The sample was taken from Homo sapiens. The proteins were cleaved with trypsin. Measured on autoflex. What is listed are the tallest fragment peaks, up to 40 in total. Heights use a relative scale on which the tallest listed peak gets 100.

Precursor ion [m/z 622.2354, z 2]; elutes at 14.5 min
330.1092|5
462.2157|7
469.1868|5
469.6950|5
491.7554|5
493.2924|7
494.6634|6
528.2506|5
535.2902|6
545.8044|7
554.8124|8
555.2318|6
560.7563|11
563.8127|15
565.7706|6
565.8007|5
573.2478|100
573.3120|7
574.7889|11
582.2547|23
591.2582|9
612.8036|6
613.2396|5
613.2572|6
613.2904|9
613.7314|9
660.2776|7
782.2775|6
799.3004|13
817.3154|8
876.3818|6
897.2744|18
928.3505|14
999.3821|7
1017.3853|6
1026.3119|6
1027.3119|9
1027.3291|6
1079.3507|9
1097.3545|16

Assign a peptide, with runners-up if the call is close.
[Gln->pyro-Glu]-QSMRS[Phospho]EDEAK
Certainty: fairly confident, 95%
Other possibilities: [Gln->pyro-Glu]-QS[Phospho]MRSEDEAK [doubtful, 5%]

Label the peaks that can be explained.
330.1092 [b3] | 462.2157 [y4] | 469.1868 [b4-17] | 555.2318 [b5-98] | 573.2478 [prec-98^2+] | 591.2582 [y5] | 660.2776 [y6-98] | 799.3004 [b7-98] | 897.2744 [b7] | 999.3821 [b9-98] | 1026.3119 [b8] | 1079.3507 [b9-18] | 1097.3545 [b9]

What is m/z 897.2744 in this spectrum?
Ion: b7. m/z: 897.2744. Corresponds to the first 7 residues (QSMRSED), charge 1+.

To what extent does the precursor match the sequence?
From the calculated m/z, 622.2367, an error of -2.0 ppm follows.